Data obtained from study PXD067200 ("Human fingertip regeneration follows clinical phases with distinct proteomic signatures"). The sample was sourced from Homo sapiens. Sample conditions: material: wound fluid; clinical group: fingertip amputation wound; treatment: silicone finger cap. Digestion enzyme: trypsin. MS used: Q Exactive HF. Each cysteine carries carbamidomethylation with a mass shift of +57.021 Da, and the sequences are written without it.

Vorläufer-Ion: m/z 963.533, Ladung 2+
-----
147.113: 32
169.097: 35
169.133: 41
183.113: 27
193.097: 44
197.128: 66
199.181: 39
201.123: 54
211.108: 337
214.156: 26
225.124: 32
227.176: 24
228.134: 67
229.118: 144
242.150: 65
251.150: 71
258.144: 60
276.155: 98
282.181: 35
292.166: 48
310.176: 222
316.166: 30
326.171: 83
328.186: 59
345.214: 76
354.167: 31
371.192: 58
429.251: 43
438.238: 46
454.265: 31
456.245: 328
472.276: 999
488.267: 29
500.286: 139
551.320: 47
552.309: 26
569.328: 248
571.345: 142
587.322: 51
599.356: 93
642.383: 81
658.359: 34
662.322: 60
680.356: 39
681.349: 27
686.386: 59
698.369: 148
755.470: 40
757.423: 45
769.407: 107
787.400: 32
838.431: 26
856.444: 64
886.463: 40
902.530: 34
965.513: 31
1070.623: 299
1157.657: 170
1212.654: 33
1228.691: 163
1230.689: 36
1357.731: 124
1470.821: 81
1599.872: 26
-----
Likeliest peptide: [Acetyl]-VSVQLEASPAFLAVPVEK [0.60]
Assigned peaks: 147.113 y1 +K; 276.155 y2 +E; 472.276 y4 +PV; 571.345 y5 +V; 642.383 y6 +A; 755.470 y7 +L; 902.530 y8 +F; 1070.623 y10 +PA; 1157.657 y11 +S; 1228.691 y12 +A; 1357.731 y13 +E; 1470.821 y14 +L; 229.118 b2 +[Acetyl]-VS; 328.186 b3 +V; 456.245 b4 +Q; 569.328 b5 +L; 698.369 b6 +E; 769.407 b7 +A; 856.444 b8 +S; 258.144 y2-H2O; 454.265 y4-H2O; 211.108 b2-H2O; 310.176 b3-H2O; 438.238 b4-H2O; 551.320 b5-H2O; 680.356 b6-H2O; 681.349 b6-NH3; 838.431 b8-H2O; 201.123 a2; 169.097 int. PA; 169.133 int. VP-CO; 197.128 int. VP; 214.156 int. QL-CO; 228.134 int. VQ; 242.150 int. QL; 316.166 int. PAF; 326.171 int. PVE; 371.192 int. QLE; 429.251 int. PAFL; 500.286 int. PAFLA; 599.356 int. PAFLAV